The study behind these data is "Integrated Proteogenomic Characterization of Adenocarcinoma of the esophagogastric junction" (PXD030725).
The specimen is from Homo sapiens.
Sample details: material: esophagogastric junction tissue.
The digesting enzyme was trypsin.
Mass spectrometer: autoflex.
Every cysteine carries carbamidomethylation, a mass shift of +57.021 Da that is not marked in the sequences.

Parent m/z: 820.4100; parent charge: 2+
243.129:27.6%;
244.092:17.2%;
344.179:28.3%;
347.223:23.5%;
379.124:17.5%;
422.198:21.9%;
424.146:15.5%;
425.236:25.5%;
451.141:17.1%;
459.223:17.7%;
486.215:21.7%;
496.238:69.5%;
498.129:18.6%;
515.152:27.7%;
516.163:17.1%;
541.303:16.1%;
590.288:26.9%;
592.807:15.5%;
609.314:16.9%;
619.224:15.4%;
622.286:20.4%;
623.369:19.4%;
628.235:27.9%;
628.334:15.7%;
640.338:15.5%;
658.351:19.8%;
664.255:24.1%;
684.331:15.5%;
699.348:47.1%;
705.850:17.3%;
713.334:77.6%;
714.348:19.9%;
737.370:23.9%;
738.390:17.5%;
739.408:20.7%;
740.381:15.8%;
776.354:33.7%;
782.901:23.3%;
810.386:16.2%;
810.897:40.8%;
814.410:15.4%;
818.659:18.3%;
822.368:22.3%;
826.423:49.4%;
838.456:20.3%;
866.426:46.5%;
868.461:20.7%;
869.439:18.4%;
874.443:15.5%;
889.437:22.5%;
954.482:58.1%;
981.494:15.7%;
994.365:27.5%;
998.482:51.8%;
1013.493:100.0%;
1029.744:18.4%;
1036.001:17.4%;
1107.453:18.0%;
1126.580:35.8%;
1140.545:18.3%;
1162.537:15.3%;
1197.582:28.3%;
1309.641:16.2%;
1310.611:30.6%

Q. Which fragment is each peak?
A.
ion	m/z
y4	486.22
y6 +NL	713.33
y7 +L	826.42
y8 +Q	954.48
y9 +W	1140.55
y10 +G	1197.58
y12++ +TV	699.35
b2 +LE	243.13
b3 +T	344.18
b7	814.41
b4-H2O	425.24

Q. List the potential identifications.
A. LETVGWQLNLQMAH
Confidence in the match: confident, 99%

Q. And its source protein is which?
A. COMM domain-containing protein 10 (COMMD10, Q9Y6G5), residues 134 to 147.